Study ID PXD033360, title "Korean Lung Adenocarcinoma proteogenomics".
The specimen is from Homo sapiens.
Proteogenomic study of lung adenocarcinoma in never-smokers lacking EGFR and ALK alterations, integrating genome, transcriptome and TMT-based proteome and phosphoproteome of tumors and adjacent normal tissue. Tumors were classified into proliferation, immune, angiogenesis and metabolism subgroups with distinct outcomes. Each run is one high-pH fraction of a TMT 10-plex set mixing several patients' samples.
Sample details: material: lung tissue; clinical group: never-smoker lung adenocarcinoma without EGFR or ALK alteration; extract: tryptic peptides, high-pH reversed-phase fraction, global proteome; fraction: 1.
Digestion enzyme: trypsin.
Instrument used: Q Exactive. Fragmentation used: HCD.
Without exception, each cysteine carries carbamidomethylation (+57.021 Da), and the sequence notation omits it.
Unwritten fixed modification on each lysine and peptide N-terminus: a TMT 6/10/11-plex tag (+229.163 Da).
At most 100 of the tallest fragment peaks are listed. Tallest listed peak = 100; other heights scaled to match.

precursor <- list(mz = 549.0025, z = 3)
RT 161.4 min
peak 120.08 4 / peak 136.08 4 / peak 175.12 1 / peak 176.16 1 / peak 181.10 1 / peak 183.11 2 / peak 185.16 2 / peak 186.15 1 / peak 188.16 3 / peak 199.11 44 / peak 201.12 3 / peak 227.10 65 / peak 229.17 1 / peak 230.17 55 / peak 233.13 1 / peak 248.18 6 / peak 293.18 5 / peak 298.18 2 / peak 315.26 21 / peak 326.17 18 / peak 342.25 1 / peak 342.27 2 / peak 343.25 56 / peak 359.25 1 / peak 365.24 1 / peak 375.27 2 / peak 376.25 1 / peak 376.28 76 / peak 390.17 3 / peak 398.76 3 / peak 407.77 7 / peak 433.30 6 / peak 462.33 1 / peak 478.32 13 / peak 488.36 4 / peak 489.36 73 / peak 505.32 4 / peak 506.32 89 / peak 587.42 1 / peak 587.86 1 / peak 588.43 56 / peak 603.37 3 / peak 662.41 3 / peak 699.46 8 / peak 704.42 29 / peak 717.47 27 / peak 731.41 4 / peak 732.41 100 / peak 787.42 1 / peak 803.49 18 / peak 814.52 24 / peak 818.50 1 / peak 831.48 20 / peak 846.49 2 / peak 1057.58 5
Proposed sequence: LYPEVPEVLK - 99%
Modified residues: only the fixed ones
Precursor mass error: -2.9 ppm
Explained intensity: 92%
Cleavages seen: 9 of 9
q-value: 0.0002
Protein: Magnesium-dependent phosphatase 1 (MDP1, Q86V88)
Location: 47-56
Measured neutral mass: 1643.986 Da
Peak assignments:
136.08 → immonium Y
199.11 → internal PE-CO
227.10 → internal PE
230.17 → intact tag
315.26 → a1+
326.17 → internal PEV
343.25 → b1+
359.25 → y1-NH3+
376.28 → y1+
390.17 → internal YPE
398.76 → y5-H2O++
407.77 → y5++
478.32 → a2+
489.36 → y2+
506.32 → b2+
588.43 → y3+
603.37 → b3+
699.46 → y4-H2O+
704.42 → a4+
717.47 → y4+
732.41 → b4+
803.49 → a5+
814.52 → y5+
831.48 → b5+
1057.58 → b7+